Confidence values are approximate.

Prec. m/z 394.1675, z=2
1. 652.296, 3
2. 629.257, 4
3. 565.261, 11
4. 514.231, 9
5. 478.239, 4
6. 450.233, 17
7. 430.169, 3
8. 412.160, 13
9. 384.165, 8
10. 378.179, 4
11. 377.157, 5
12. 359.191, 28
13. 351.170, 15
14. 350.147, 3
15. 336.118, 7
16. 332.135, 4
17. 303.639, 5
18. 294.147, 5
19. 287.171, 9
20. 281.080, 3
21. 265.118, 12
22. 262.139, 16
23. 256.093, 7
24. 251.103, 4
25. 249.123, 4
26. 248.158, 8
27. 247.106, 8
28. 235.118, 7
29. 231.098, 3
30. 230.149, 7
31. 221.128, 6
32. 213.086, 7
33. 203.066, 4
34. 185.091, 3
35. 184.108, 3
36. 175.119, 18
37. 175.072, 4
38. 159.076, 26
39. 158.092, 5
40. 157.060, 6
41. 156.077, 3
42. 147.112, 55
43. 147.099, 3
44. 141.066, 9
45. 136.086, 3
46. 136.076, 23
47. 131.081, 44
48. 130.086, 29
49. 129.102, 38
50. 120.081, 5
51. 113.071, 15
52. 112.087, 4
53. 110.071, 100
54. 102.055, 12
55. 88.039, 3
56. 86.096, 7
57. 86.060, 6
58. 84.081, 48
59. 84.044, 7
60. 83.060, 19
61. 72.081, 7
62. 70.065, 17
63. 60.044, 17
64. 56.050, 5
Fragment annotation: {"y1 +K": 147.112, "y2 +M(ox)": 294.147, "y3 +G": 351.170, "y4 +Y": 514.231, "y5 +D": 629.257, "b2 +AS": 159.076, "y1-H2O": 129.102, "y1-NH3": 130.086, "y2-CH4SO": 230.149, "y3-CH4SO": 287.171, "y4-CH4SO": 450.233, "y5-CH4SO": 565.261, "y6-CH4SO": 652.296, "b2-H2O": 141.066, "b3-H2O": 256.093, "a2": 131.081, "internal DYG": 336.118, "Imm-S": 60.044, "Imm-K-NH3": 84.081, "Imm-D": 88.039, "Imm-Y": 136.076}
Match: ASDYGM(ox)K
How sure: very strong
PTMs: oxidation on M6; Elemental formula: C32H50N8O13S; Cleavages seen: 5 of 6; Source protein: Malectin (MLEC, Q14165); Organism: Homo sapiens; Observed mass: 786.320 Da; Residues whose order the peaks leave open: A1-S2

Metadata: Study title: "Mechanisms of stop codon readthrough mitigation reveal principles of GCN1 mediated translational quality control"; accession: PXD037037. The study's record names Caenorhabditis elegans and Homo sapiens. The digesting enzyme was trypsin. Run on Q Exactive HF, fragmented with HCD.